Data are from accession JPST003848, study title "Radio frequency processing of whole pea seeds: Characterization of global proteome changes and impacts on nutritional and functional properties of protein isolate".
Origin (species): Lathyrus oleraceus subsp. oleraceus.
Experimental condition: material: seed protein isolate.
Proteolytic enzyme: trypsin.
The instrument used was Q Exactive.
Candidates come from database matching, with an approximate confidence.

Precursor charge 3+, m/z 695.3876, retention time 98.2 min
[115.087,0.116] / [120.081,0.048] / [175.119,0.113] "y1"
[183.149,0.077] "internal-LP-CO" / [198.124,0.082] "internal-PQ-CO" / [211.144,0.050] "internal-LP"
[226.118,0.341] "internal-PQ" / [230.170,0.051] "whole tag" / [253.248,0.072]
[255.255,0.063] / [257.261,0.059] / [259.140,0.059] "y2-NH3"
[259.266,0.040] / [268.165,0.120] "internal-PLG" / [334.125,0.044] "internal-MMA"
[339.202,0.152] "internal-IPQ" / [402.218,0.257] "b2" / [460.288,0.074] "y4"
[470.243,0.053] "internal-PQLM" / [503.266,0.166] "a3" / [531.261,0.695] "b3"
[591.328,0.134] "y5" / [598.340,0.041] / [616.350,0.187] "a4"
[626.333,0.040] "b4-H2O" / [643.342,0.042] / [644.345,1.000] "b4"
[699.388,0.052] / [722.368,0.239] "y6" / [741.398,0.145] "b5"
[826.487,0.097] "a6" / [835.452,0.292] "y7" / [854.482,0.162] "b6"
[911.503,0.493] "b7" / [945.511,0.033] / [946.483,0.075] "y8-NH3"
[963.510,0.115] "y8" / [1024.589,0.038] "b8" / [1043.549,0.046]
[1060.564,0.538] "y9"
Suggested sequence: (tmt)-GDELPLGIPQLMMALTR
How sure: confident, 99%
Runners-up: n/a
Modifications: a TMT 6/10/11-plex tag on the N-terminus
Chemical formula: C89[13C]4H159N22[15N]O26S2
Share of listed intensity explained: 91%
Bonds covered: 13 of 16
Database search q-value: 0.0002
Protein: Oil body-associated protein 1A (KIW84_052913, A0A9D4WRN6)
Protein positions: 152-168
Organism: Pisum sativum